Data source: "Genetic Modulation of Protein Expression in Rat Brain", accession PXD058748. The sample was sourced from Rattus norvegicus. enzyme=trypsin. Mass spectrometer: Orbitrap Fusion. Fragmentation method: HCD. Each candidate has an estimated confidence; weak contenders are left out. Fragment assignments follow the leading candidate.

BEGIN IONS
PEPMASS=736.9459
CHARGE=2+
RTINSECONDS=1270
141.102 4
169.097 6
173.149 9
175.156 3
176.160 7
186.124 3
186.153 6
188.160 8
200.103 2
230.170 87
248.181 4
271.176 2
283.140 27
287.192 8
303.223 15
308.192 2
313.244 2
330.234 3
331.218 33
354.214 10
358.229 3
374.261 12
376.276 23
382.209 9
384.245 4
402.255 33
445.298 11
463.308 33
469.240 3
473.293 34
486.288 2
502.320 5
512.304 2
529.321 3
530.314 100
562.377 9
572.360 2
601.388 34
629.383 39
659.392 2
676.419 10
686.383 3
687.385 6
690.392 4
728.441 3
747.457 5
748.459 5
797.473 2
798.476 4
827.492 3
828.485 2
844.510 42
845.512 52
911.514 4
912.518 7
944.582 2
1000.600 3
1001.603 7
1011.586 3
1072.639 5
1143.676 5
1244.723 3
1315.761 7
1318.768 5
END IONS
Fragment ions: {"y1": 376.276, "y2": 463.308, "y3": 562.377, "y4": 676.419, "y5": 747.457, "y6": 844.510, "y8": 1000.600, "b1": 331.218, "b2": 402.255, "b3": 473.293, "b4": 530.314, "b5": 629.383, "b7": 797.473, "b8": 911.514, "y4-NH3": 659.392, "b2-H2O": 384.245, "b4-H2O": 512.304, "a1": 303.223, "a2": 374.261, "a3": 445.298, "a4": 502.320, "a5": 601.388, "int. PA-CO": 141.102, "int. PA": 169.097, "int. AAG": 200.103, "int. PAN": 283.140, "int. VPAN": 382.209, "int. PANVS": 469.240, "tag ion": 230.170}
Peptide matches:
1) [TMT6plex]-TAAGVPANVSK[TMT6plex] (99%)
Bonds covered: 10 of 10
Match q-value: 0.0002
Neutral mass: 1471.877 Da
Residues the ladder does not order: none